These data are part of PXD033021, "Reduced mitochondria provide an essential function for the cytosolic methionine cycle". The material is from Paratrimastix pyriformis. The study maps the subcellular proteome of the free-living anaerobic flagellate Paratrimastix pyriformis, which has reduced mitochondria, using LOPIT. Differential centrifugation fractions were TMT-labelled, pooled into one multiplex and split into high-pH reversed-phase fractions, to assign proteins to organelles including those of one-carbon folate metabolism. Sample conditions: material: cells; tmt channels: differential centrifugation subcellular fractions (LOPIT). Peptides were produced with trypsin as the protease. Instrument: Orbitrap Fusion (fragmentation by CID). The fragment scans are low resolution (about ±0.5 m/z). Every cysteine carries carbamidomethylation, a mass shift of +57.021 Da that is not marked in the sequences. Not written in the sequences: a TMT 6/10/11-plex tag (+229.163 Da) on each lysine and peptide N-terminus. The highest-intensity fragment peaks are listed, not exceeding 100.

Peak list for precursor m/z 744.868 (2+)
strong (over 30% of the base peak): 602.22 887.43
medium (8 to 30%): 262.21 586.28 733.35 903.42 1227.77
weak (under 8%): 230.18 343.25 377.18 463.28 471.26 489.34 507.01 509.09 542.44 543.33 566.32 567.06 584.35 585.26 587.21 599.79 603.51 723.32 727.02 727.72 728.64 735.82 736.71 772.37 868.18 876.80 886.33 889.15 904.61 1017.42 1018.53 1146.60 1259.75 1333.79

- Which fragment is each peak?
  {"y2": 262.21, "b4": 586.28, "b4 isotope": 587.21, "y5": 602.22, "precursor-H2O(2+)": 735.82, "b6": 887.43, "y7": 903.42, "y7 isotope": 904.61, "y10": 1146.60, "b9": 1227.77}

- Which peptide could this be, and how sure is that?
  LGADWDPQDSR
Conf.: confident, 99%

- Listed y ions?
  y2, y5, y7 and y10.

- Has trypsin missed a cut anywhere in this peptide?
  There are none.

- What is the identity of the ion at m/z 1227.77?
  m/z 1227.77 is identified as b9, representing the first 9 residues (LGADWDPQD), charge 1+.